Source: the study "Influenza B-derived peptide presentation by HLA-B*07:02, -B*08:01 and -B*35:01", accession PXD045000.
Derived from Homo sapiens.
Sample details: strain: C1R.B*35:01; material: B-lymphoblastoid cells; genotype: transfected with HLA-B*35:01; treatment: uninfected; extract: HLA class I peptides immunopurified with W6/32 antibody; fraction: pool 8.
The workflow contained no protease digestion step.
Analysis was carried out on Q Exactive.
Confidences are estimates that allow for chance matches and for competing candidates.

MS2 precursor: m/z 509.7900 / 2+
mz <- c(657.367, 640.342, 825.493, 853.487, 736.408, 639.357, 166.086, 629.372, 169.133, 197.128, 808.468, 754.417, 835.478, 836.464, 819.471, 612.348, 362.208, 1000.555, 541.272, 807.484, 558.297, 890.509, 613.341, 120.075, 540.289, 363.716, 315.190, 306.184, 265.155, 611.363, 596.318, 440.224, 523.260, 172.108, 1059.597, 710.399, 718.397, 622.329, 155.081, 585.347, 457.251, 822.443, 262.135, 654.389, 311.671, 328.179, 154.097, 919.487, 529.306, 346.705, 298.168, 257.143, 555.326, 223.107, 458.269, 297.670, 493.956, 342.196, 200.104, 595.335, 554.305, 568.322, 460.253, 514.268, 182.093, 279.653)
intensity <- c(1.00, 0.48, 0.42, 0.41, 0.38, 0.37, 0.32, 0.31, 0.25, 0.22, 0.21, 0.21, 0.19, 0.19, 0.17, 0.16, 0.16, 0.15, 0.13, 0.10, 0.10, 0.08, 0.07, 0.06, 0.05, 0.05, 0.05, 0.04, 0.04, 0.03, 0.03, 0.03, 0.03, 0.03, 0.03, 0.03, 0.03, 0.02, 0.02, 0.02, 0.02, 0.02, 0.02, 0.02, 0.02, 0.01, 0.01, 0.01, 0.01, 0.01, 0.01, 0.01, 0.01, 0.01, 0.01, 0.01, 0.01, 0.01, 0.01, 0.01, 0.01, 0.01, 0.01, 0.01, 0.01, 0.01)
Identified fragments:
- y1, 166.086
- int. VP-CO, 169.133
- a2, 172.108
- b2-H2O, 182.093
- int. VP, 197.128
- b2, 200.104
- y2, 265.155
- b5^2, 279.653
- y3, 362.208
- b4-NH3, 440.224
- b4, 457.251
- int. TRTV, 458.269
- b5-H2O, 540.289
- b5-NH3, 541.272
- b5, 558.297
- a6, 629.372
- b6-H2O, 639.357
- b6-NH3, 640.342
- b6, 657.367
- b7-H2O, 736.408
- b7, 754.417
- y7, 819.471
- a8, 825.493
- b8-H2O, 835.478
- b8-NH3, 836.464
- b8, 853.487
- y8, 890.509
Rank 1: QATRTVPVF
Reliability: almost certain
Other contenders: none found
PTMs: none
Formula: C46H75N13O13
Theoretical neutral mass: 1017.5607 Da
Cleavages seen: 7 of 8
From protein: Transducin beta-like protein 3 (TBL3, Q12788)
Residues: 228-236
Neutral mass: 1017.565 Da